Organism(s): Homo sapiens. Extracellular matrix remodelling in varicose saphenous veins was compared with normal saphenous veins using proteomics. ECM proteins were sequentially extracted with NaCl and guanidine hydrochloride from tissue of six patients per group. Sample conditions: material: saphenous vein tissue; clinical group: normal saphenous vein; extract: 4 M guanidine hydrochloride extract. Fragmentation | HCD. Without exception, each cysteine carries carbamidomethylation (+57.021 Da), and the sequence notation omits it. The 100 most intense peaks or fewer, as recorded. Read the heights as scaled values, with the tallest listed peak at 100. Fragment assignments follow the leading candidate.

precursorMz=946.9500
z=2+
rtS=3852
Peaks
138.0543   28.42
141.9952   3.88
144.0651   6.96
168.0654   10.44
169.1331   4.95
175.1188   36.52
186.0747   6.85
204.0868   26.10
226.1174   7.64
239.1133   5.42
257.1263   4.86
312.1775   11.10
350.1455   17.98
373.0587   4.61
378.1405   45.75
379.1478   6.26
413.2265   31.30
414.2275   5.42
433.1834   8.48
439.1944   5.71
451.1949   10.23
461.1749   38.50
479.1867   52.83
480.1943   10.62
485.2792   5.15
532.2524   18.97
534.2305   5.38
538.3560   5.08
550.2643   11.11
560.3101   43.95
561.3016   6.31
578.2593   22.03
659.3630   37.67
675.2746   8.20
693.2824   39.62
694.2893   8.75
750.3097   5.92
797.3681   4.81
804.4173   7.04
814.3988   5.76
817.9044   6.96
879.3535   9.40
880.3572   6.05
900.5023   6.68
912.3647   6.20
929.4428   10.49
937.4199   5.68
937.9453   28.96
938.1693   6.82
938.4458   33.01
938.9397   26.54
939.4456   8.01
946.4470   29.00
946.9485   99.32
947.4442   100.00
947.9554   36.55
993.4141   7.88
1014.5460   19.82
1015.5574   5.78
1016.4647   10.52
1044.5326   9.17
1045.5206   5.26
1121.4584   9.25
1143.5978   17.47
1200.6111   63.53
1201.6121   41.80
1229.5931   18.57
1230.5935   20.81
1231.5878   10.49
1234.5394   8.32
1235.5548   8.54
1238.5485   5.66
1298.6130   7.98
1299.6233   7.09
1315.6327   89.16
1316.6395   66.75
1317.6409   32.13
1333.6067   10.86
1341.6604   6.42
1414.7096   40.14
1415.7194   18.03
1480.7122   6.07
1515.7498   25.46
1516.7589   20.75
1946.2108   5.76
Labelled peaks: y1 175.1188 | y2 312.1775 | y3 413.2265 | y5 659.3630 | y7 900.5023 | y8 1014.5460 | y9 1143.5978 | y10 1200.6111 | y11 1315.6327 | y12 1414.7096 | y13 1515.7498 | b3 378.1405 | b4 479.1867 | b5 578.2593 | b6 693.2824 | b7 750.3097 | b8 879.3535 | b10 1121.4584 | b11 1234.5394 | b12 1333.6067 | y11-17 1298.6130 | y14-18^2 817.9044 | b4-18 461.1749 | b6-18 675.2746 | a3 350.1455 | a4 451.1949 | a5 550.2643 | precursor-18^2 937.9453 | precursor^2 946.9485 | int(HT) 239.1133 | b3 M+1 379.1478 | y3 M+1 414.2275 | b4 M+1 480.1943 | b6 M+1 694.2893 | b8 M+1 880.3572 | precursor-18^2 M+1 938.4458 | precursor-18^2 M+2 938.9397 | precursor-18^2 M+3 939.4456 | precursor^2 M+1 947.4442 | y8 M+1 1015.5574 | y10 M+1 1201.6121 | y11-17 M+1 1299.6233 | y11 M+1 1316.6395 | y11 M+2 1317.6409 | y12 M+1 1415.7194 | y13 M+1 1516.7589
Call: [-17.0265]-QEHTVDGENQIVFTHR (0.99)
PTMs: cyclisation to pyroglutamate on the N-terminus
Precursor error: +2.2 ppm
Share of listed intensity explained: 74%
Cleavages seen: 13 of 15
From protein: Tenascin (TNC, P24821)
Residues: 88-103
Observed mass: 1891.885 Da